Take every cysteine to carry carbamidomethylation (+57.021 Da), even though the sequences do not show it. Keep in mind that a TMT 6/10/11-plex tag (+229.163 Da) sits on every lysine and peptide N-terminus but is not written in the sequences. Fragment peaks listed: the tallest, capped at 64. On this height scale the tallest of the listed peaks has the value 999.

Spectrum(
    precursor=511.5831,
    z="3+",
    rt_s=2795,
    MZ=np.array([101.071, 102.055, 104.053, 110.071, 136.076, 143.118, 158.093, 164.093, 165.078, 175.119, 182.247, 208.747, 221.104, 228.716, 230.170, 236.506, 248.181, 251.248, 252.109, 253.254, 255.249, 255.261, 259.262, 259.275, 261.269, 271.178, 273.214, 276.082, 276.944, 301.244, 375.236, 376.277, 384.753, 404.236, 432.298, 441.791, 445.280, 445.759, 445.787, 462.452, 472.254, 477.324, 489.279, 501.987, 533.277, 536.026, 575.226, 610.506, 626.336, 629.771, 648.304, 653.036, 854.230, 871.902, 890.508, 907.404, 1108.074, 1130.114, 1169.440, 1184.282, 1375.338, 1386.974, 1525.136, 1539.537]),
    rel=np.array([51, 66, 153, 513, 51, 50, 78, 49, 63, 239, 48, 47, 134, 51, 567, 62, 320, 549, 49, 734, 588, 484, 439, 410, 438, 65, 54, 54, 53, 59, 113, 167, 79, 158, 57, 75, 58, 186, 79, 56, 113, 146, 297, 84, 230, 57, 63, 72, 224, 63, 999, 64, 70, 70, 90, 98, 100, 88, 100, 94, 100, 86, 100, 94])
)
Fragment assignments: y1 175.119, y3 375.236, y4 489.279, y5 626.336, b2 404.236, b3 533.277, b4 648.304, b6 907.404, y1-NH3 158.093, y2-NH3 271.178, y4-NH3 472.254, immonium Q 101.071, immonium E 102.055, immonium M 104.053, immonium H 110.071, cleaved tag 230.170
Leading candidate: SSEDMQHNSLR (prob. 99%)
Intensity explained: 36%
Bonds covered: 7 of 10
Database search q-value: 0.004
Protein match: ZP domain-containing protein (MGAL_10B011362, A0A8B6EEC2)
Position in protein: 436-446
Neutral mass: 1531.727 Da
Order not shown by the fragments: S1-S2, M5-Q6, S9-L10

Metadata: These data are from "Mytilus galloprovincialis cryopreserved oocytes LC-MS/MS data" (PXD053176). Sample species: Mytilus galloprovincialis. Sample details: material: oocytes; multiplexed conditions: seawater control, DMSO 1.5 M, ethylene glycol 1.5 M, each cryoprotectant with flash freezing or monitored slow freezing; fraction: 4. Enzyme used for proteolysis: trypsin. What were the spectra measured on? LTQ Orbitrap Elite.